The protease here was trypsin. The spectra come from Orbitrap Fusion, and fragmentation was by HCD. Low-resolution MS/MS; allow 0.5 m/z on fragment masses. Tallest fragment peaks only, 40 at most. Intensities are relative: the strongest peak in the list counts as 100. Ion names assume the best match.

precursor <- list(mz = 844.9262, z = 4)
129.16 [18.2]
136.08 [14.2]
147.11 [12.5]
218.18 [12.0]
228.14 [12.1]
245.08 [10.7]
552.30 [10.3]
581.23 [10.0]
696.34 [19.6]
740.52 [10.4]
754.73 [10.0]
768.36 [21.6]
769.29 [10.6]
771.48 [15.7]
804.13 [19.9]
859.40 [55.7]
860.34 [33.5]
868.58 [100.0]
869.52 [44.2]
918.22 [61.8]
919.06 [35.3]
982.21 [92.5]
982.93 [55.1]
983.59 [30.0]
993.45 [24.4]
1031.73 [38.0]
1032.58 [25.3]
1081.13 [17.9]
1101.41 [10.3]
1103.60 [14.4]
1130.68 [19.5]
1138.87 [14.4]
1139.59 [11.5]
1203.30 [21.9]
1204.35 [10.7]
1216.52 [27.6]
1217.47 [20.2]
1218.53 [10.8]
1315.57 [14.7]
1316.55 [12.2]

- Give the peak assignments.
  147.11 y1+ +K; 218.18 y2+ +A; 581.23 y5+ +EYA; 696.34 y6+ +D; 859.40 y7+ +Y; 1101.41 y9+ +EI; 1216.52 y10+ +D; 1315.57 y11+ +V; 552.30 b5+; 993.45 b10+; 768.36 b15++; 804.13 b16++ +A; 868.58 b17++ +E; 918.22 b18++ +V; 982.21 b19++ +Q; 1031.73 b20++ +V; 1081.13 b21++ +V; 1138.87 b22++ +D; 1203.30 b23++ +E; 1103.60 b12-H2O+; 129.16 a1+ or y1-H2O+; 136.08 imm(Y); 860.34 y7+ isotope; 1217.47 y10+ isotope; 1316.55 y11+ isotope

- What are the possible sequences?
  RGLPQLGTLGAGNHYAEVQVVDEIYDEYAAK, confident, 99%

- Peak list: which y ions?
  y1, y2, y5, y6, y7, y9, y10 and y11.

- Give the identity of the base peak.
  Ion: b17++. m/z: 868.58. Corresponds to the first 17 residues (RGLPQLGTLGAGNHYAE), charge 2+.